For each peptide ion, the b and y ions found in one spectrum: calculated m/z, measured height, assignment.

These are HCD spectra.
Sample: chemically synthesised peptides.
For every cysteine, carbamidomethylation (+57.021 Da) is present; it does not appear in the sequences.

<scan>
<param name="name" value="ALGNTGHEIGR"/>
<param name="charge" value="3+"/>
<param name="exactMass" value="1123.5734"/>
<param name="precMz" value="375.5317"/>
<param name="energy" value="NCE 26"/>
<mz>175.119 185.128 232.140 306.167 334.677 345.224 385.201 442.223 470.733 474.267 527.275 611.326 668.347 769.395</mz>
<intensity>1.0 8.0 4.0 6.0 5.0 5.0 12.0 8.0 100.0 8.0 13.0 4.0 6.0 3.0</intensity>
<ion>"y1" "b2" "y2" "y5 2+" "y6 2+" "y3" "y7 2+" "y8 2+" "y9 2+" "y4" "y10 2+" "y5" "y6" "y7"</ion>
</scan>

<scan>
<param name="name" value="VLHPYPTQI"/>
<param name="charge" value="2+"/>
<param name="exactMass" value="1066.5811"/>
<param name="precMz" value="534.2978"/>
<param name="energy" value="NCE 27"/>
<mz>132.102 213.160 260.160 305.671 350.219 354.197 361.208 404.721 447.271 458.261 468.751 610.335 707.388 718.377 808.435 855.436 936.494</mz>
<intensity>46.0 5.0 19.0 5.0 71.0 11.0 3.0 20.0 4.0 14.0 9.0 100.0 10.0 4.0 41.0 1.0 53.0</intensity>
<ion>"y1" "b2" "y2" "b5 2+" "b3" "b6 2+" "y3" "b7 2+" "b4" "y4" "b8 2+" "b5" "b6" "y6" "b7" "y7" "b8"</ion>
</scan>

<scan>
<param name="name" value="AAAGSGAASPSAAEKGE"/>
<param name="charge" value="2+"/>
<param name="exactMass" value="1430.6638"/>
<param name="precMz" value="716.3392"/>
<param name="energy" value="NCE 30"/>
<mz>143.081 214.119 271.140 333.177 358.172 415.194 462.219 486.231 533.257 788.378 875.411 946.448 1017.485 1074.506 1218.560 1289.597</mz>
<intensity>31.0 21.0 18.0 37.0 12.0 13.0 16.0 33.0 18.0 100.0 72.0 77.0 16.0 65.0 23.0 16.0</intensity>
<ion>"b2" "b3" "b4" "y3" "b5" "b6" "y4" "b7" "y5" "y8" "y9" "y10" "y11" "y12" "y14" "y15"</ion>
</scan>

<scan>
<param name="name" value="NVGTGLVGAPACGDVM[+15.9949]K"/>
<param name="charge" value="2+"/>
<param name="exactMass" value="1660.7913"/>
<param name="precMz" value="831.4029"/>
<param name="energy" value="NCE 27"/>
<mz>147.113 214.119 271.140 294.148 372.188 393.217 429.209 447.196 508.244 542.293 560.760 565.265 641.362 696.336 698.383 724.847 725.296 769.420 774.381 796.333 893.386 964.423 1021.444 1120.513 1233.597 1290.618 1391.666 1448.687</mz>
<intensity>3.0 21.0 6.0 6.0 8.0 5.0 4.0 3.0 4.0 17.0 3.0 7.0 15.0 1.0 3.0 6.0 7.0 8.0 2.0 3.0 86.0 17.0 100.0 41.0 7.0 15.0 4.0 11.0</intensity>
<ion>"y1" "b2" "b3" "y2" "b4" "y3" "b5" "y8 2+" "y4" "b6" "y11 2+" "y5" "b7" "y14 2+" "b8" "y15 2+" "y6" "b9" "y16 2+" "y7" "y8" "y9" "y10" "y11" "y12" "y13" "y14" "y15"</ion>
</scan>

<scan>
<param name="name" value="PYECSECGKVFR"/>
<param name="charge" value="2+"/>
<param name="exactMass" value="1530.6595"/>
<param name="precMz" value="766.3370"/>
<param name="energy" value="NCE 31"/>
<mz>175.119 261.123 322.187 390.166 421.256 550.197 571.758 606.372 636.279 717.811 895.445 982.477 1111.418 1142.508 1271.551</mz>
<intensity>98.0 71.0 26.0 63.0 22.0 19.0 27.0 24.0 38.0 90.0 29.0 71.0 24.0 94.0 100.0</intensity>
<ion>"y1" "b2" "y2" "b3" "y3" "b4" "y9 2+" "y5" "y10 2+" "y11 2+" "y7" "y8" "b9" "y9" "y10"</ion>
</scan>